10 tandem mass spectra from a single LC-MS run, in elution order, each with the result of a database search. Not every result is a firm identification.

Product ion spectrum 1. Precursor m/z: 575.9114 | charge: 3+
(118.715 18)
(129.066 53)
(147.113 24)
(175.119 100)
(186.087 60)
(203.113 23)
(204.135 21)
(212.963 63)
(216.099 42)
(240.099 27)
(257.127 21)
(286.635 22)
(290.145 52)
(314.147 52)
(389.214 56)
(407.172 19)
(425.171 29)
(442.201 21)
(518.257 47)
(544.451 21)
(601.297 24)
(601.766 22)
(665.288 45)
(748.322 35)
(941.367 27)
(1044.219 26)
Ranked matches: {"GAGQQQSQEM(+15.99)M(+15.99)EVDR": 0.99}
Monoisotopic mass: 1724.7094 Da
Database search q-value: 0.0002
Protein match: Protein phosphatase 1 regulatory subunit 7 (PPP1R7, Q3T0W4)
Protein's organism: Bos taurus
Assigned peaks:
m/z 175.119: y1+ +R
m/z 290.145: y2+ +D
m/z 389.214: y3+ +V
m/z 518.257: y4+ +E
m/z 665.288: y5+ +M(+15.99)
m/z 941.367: y7+ +EM(+15.99)
m/z 129.066: b2+ +GA
m/z 186.087: b3+ +G
m/z 314.147: b4+ +Q
m/z 442.201: b5+ +Q
m/z 601.297: y5-CH4SO+
m/z 216.099: internal QS

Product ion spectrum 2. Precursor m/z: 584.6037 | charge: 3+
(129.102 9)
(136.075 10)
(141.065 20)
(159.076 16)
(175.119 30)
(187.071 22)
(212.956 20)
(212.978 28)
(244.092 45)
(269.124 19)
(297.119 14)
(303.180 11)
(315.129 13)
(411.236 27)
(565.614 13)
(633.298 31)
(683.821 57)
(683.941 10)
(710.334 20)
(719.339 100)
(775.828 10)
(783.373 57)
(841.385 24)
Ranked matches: {"ADGAATYEENRAEAQR": 0.90}
Monoisotopic mass: 1750.7871 Da
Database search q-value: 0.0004
Protein match: sphingosine kinase (SPHK2, A0A3Q1MLS8)
Protein's organism: Bos taurus
Assigned peaks:
m/z 175.119: y1+ +R
m/z 303.180: y2+ +Q
m/z 633.298: y10++
m/z 683.821: y11++ +T
m/z 719.339: y12++ +A
m/z 783.373: y14++ +GA
m/z 187.071: b2+ +AD
m/z 244.092: b3+ +G
m/z 315.129: b4+ +A
m/z 710.334: y12-H2O++
m/z 297.119: b4-H2O+
m/z 159.076: a2+
m/z 136.075: imm Y

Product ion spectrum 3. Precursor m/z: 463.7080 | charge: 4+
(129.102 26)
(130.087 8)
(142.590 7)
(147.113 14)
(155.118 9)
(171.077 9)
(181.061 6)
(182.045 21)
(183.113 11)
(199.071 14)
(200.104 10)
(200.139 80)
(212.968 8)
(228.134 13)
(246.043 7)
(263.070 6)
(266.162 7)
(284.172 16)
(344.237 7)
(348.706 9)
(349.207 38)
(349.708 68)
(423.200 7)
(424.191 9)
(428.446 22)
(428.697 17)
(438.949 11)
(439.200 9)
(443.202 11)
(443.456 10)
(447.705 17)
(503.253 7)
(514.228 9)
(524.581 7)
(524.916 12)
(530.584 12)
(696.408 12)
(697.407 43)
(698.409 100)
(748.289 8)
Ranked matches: {"DM(+15.99)DELKKEVSM(+15.99)DDHK": 0.90}
Monoisotopic mass: 1850.8026 Da
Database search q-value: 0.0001
Protein match: Sodium/potassium-transporting ATPase subunit alpha-1 (ATP1A1, Q08DA1)
Protein's organism: Bos taurus
Assigned peaks:
m/z 147.113: y1+ +K
m/z 284.172: y2+ +H
m/z 142.590: y2++
m/z 200.104: y3++ +D
m/z 514.228: y4+ +D
m/z 748.289: y6+ +SM(+15.99)
m/z 424.191: y7++ +V
m/z 530.584: y13+++
m/z 263.070: b2+ +DM(+15.99)
m/z 129.102: y1-H2O+
m/z 130.087: y1-NH3+
m/z 266.162: y2-H2O+
m/z 199.071: b2-CH4SO+

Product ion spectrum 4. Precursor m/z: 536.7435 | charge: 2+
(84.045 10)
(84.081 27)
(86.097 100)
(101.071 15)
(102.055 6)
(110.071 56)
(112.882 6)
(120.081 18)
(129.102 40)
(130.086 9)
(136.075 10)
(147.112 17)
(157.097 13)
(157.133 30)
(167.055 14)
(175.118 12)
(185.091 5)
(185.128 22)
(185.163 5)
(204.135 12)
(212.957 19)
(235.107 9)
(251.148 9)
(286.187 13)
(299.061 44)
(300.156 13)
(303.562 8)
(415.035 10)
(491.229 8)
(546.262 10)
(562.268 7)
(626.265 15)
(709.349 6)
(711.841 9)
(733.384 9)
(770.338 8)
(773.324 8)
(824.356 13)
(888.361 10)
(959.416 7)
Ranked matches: {"LADFGTC(+71.04)M(+15.99)K": 0.99}
Monoisotopic mass: 1071.4729 Da
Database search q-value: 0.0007
Assigned peaks:
m/z 147.112: y1+ +K
m/z 626.265: y5+
m/z 773.324: y6+ +F
m/z 888.361: y7+ +D
m/z 185.128: b2+ +LA
m/z 300.156: b3+ +D
m/z 129.102: y1-H2O+
m/z 130.086: y1-NH3+
m/z 562.268: y5-CH4SO+
m/z 824.356: y7-CH4SO+
m/z 157.133: a2+
m/z 84.081: imm K-NH3
m/z 86.097: imm L/I
m/z 120.081: imm F

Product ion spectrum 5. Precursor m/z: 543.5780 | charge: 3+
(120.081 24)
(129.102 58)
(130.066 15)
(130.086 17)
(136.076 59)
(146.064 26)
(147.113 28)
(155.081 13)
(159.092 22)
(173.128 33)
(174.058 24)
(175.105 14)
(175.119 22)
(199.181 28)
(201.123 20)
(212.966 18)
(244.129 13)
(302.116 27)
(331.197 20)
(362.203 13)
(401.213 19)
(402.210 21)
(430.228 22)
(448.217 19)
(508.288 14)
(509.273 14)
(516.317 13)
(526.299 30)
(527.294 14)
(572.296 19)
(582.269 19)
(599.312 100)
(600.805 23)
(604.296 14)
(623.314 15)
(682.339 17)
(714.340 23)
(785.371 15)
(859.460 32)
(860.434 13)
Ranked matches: {"QGHIYM(+15.99)EMNFTNK": 0.50, "QGHIYMEM(+15.99)NFTNK": 0.40}
Protein match: AP-1 complex subunit beta-1 (AP2B1, Q08DS7)
Protein's organism: Bos taurus
Assigned peaks, taking the likeliest candidate:
m/z 147.113: y1+ +K
m/z 362.203: y3+ +TN
m/z 509.273: y4+ +F
m/z 623.314: y5+ +N
m/z 129.102: y1-H2O+
m/z 130.086: y1-NH3+
m/z 244.129: y2-NH3+
m/z 582.269: b5-NH3+
m/z 120.081: imm F
m/z 136.076: imm Y

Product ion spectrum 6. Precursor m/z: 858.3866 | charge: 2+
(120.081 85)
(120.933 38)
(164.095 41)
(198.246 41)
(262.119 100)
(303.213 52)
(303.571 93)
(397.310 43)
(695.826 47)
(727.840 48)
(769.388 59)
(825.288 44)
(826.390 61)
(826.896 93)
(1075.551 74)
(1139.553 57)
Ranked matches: {"FNADEFENM(+15.99)VAEKR": 0.60}
Assigned peaks:
m/z 303.213: y2+ +KR
m/z 1139.553: y9+
m/z 727.840: y12++ +ADE
m/z 262.119: b2+ +FN
m/z 1075.551: y9-CH4SO+
m/z 826.390: precursor-CH4SO++
m/z 120.081: imm F
m/z 826.896: precursor-CH4SO++ 13C

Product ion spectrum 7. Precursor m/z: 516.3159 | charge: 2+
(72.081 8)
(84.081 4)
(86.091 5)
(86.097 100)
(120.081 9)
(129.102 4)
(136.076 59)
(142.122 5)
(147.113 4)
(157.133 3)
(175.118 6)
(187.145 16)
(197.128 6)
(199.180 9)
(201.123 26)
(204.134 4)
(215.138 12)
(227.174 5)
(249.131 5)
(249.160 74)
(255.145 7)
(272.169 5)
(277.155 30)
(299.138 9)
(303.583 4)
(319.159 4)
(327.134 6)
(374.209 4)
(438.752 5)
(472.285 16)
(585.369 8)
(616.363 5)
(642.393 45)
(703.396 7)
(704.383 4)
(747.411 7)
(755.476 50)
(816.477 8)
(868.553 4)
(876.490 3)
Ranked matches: {"YLLGLSLPR": 0.99}
Monoisotopic mass: 1030.6175 Da
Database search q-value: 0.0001
Protein match: Sulfate transporter (SLC26A2, Q9BEG8)
Protein's organism: Bos taurus
Assigned peaks:
m/z 175.118: y1+ +R
m/z 272.169: y2+ +P
m/z 472.285: y4+ +SL
m/z 585.369: y5+ +L
m/z 642.393: y6+ +G
m/z 755.476: y7+ +L
m/z 868.553: y8+ +L
m/z 277.155: b2+ +YL
m/z 255.145: y2-NH3+
m/z 249.160: a2+
m/z 199.180: internal LL-CO
m/z 201.123: internal LS
m/z 227.174: internal LL
m/z 86.097: imm L/I
m/z 136.076: imm Y
Probably mixed in: LTLSALLDGK, 2+, precursor 515.81. Ions: y1+ 147.113, y2+ 204.134, b2+ 215.138, y3+ 319.159, y6+ 616.363, y7+ 703.396, y8+ 816.477

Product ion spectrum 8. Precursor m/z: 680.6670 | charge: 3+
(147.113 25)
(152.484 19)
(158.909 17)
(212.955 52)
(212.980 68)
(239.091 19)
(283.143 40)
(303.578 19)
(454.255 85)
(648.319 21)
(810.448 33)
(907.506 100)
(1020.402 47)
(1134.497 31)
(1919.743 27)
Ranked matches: {"AGEDPHSYYLPGQFAFIK": 0.60}
Assigned peaks:
m/z 147.113: y1+ +K
m/z 810.448: y7+
m/z 907.506: y8+ +P
m/z 454.255: y8++
m/z 1020.402: b9+

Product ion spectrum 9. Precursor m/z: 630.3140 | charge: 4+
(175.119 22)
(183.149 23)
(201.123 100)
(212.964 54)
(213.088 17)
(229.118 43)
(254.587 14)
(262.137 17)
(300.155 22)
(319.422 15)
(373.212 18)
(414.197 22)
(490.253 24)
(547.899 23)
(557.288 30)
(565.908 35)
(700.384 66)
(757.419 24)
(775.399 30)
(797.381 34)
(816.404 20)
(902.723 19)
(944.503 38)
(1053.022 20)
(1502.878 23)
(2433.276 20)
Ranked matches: {"DINAYNGEEPTEKLPFPIIDDK": 0.90}
Monoisotopic mass: 2517.2275 Da
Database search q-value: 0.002
Protein match: Peroxiredoxin-6 (PRDX6, O77834)
Protein's organism: Bos taurus
Assigned peaks:
m/z 262.137: y2+ +DK
m/z 490.253: y4+ +ID
m/z 700.384: y6+ +PI
m/z 944.503: y8+ +PF
m/z 1053.022: y18++
m/z 229.118: b2+ +DI
m/z 414.197: b4+ +NA
m/z 201.123: a2+

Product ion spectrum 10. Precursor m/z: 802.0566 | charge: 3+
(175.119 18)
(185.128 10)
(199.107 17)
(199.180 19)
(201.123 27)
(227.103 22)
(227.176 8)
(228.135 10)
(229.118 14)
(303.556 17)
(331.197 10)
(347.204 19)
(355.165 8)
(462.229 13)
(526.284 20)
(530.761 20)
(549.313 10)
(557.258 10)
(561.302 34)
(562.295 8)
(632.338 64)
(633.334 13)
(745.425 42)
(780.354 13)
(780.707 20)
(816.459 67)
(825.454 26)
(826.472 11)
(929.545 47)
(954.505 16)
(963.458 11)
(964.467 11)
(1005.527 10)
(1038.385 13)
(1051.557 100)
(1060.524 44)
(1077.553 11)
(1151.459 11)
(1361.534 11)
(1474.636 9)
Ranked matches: {"VFIM(+15.99)DSC(+71.04)DELIPEYLNFIR": 0.90}
Monoisotopic mass: 2403.1491 Da
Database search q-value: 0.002
Assigned peaks:
m/z 175.119: y1+ +R
m/z 549.313: y4+ +NFI
m/z 825.454: y6+ +YL
m/z 954.505: y7+ +E
m/z 1051.557: y8+ +P
m/z 526.284: y8++

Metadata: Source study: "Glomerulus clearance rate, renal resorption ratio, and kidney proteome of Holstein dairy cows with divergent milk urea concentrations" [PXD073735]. The sample was obtained from Bos taurus. The study asks why Holstein dairy cows with high milk urea concentrations have lower renal clearance of urea, uric acid and creatinine. It compares renal clearance and the kidney cortex and medulla proteome of 9 high-milk-urea cows with 9 low-milk-urea cows kept on the same diet. Digestion: trypsin. The measurements were made on Q Exactive HF.